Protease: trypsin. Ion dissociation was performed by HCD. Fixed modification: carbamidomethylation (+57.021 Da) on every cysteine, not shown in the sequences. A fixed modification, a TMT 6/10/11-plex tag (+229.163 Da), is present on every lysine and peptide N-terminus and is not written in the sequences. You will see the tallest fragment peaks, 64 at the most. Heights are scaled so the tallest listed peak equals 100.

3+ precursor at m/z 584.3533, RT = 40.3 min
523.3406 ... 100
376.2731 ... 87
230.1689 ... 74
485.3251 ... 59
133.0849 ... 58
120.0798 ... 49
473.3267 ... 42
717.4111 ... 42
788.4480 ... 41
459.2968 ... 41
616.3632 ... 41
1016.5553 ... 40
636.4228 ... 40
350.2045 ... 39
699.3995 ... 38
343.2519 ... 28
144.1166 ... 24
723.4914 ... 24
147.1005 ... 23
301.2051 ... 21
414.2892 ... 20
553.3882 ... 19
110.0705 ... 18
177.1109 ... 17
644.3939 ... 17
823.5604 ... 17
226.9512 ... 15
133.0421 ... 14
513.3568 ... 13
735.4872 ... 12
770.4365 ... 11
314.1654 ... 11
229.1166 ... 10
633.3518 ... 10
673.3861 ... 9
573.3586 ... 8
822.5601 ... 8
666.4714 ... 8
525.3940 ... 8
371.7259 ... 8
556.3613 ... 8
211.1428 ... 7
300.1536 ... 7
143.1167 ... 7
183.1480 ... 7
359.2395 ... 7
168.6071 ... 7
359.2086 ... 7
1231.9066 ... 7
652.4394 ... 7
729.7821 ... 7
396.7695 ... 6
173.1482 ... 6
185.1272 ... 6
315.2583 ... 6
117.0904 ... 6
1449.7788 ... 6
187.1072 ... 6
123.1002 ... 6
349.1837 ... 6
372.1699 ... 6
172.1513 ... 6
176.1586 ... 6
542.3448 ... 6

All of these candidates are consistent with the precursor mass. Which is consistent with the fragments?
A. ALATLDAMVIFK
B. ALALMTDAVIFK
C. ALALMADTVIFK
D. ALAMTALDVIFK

D (ALAMTALDVIFK). Matches among the b and y ions: 8 for A, 8 for B, 8 for C and 11 for D.

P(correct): 99%
Annotated peaks:
  120.0798 Imm-F
  185.1272 internal-LA
  229.1166 internal-LD
  230.1689 intact tag
  300.1536 internal-ALD
  301.2051 b1
  376.2731 y1
  414.2892 b2
  485.3251 b3
  523.3406 y2
  616.3632 b4
  636.4228 y3
  699.3995 b5-H2O
  717.4111 b5
  735.4872 y4
  770.4365 b6-H2O
  788.4480 b6
  1016.5553 b8